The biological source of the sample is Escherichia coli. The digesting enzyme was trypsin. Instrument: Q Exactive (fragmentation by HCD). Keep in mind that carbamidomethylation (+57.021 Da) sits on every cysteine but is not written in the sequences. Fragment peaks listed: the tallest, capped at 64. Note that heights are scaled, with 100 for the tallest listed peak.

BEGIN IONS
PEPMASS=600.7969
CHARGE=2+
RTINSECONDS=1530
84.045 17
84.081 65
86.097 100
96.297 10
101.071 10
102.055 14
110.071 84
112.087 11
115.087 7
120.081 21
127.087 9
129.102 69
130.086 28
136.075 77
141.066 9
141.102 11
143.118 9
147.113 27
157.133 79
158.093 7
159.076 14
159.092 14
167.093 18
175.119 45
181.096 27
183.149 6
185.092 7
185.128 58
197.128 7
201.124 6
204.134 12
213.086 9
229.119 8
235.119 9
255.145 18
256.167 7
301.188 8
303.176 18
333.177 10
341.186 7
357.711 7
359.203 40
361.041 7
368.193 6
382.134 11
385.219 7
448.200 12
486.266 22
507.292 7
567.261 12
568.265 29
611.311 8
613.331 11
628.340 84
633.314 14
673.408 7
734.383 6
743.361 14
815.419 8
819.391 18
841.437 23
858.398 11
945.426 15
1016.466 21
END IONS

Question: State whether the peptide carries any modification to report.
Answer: None to report.

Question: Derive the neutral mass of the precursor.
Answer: 1199.579 Da; that is (m/z − 1.00728) times 2.

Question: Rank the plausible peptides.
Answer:
1. ALASDDPVEQR	confident

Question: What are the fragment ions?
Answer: 84.045 is immonium E-H2O, 86.097 is immonium L/I, 101.071 is immonium Q, 102.055 is immonium E, 112.087 is immonium R-NH3, 157.133 is a2+, 158.093 is y1-NH3+, 175.119 is y1+, 185.128 is b2+, 256.167 is b3+, 303.176 is y2+, 611.311 is y5-NH3+, 628.340 is y5+, 743.361 is y6+, 858.398 is y7+, 945.426 is y8+, 1016.466 is y9+

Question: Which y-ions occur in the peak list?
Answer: y1, y2, y5, y6, y7, y8 and y9.